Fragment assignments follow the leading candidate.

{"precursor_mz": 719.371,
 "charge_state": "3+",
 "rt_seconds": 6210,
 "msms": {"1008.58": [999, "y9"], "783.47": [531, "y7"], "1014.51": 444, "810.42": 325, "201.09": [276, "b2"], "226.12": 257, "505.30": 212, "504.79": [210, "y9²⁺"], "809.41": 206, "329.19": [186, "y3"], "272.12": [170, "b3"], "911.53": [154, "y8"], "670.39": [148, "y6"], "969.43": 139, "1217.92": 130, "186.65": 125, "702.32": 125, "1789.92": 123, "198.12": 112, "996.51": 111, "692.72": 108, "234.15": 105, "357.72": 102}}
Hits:
1) AEAEAATGAGFTAPQIELVGPR - 0.45
2) AEAEAATGAGFTAPQLELVGPR - 0.45

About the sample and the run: Origin (species): Mus musculus. Proteolysis: trypsin. Mass spectrometer: Orbitrap Exploris 480. Fragmentation method: HCD.